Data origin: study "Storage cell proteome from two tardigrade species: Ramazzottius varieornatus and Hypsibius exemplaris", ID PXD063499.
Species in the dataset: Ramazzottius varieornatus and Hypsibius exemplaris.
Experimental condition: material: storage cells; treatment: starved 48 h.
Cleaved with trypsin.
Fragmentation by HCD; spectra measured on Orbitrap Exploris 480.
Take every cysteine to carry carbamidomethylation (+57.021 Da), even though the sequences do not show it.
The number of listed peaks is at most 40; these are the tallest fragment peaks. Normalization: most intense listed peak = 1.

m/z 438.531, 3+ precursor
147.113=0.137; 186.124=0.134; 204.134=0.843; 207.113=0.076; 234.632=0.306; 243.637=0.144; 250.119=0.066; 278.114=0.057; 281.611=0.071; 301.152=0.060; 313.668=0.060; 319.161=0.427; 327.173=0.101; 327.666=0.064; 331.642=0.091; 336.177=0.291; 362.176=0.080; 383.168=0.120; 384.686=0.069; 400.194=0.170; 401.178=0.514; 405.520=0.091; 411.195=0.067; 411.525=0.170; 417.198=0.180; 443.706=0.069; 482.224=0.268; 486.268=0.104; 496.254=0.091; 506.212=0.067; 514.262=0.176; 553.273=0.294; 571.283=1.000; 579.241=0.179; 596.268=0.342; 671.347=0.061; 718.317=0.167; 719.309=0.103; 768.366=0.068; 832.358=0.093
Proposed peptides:
1) ERDIGM[Oxidation]NYDGK (prob. 0.99)
Share of listed intensity explained: 72%; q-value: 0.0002; Source protein: Vitellogenin domain-containing protein (RvY_01091-1, A0A1D1UL60)
Peak assignments: y_1 at 147.113 | y_2 at 204.134 | y_3 at 319.161 | y_4 at 482.224 | y_5 at 596.268 | b_3 at 401.178 | b_4 at 514.262 | b_5 at 571.283 | b_6 at 718.317 | b_7 at 832.358 | y_2-H2O at 186.124 | y_3-H2O at 301.152 | y_5-NH3 at 579.241 | y_9-NH3^2 at 506.212 | b_3-H2O at 383.168 | b_4-H2O at 496.254 | b_5-H2O at 553.273 | b_7-CH4SO at 768.366 | a_4 at 486.268 | precursor-CH4SO^3 at 417.198 | int. NY-CO at 250.119 | int. NY at 278.114